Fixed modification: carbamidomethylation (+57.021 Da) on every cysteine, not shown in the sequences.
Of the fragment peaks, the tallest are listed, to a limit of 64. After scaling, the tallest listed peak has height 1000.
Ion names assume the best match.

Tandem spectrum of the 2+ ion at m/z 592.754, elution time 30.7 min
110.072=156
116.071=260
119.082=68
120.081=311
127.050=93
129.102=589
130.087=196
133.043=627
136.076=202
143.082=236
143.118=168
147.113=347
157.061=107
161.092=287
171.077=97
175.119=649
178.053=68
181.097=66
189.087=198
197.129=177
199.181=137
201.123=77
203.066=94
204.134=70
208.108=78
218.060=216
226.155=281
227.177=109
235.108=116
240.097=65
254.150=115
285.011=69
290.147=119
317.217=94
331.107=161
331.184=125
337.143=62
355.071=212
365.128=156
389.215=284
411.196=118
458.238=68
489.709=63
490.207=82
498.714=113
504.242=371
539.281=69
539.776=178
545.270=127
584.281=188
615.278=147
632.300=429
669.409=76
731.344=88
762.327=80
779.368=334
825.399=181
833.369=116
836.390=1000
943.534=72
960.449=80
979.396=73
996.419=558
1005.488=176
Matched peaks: {"120.08": "F immonium", "133.04": "C(cam) immonium", "161.09": "a2", "171.08": "b2-18", "175.12": "y1", "189.09": "b2", "218.06": "int CG", "290.15": "y2", "331.11": "b3-18", "365.13": "int CGF", "389.22": "y3", "489.71": "y8-18^2+", "498.71": "y8^2+", "504.24": "y4", "615.28": "y5-17", "632.30": "y5", "779.37": "y6", "836.39": "y7", "979.40": "y8-17", "996.42": "y8"}
First choice: STCGFQDVDR
Match confidence: firm, 99%
Close rivals: nothing close
Formula: C47H73N15O19S
Backbone bonds with an ion: 8 of 9
Stretches of unproven order: S1-T2

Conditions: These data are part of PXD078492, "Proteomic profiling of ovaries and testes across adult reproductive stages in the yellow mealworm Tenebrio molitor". The sample derives from Tenebrio molitor. The sample: material: ovary; time: 1 days post-eclosion. The digest was prepared with trypsin. MS instrument: Q Exactive HF | fragmentation: HCD.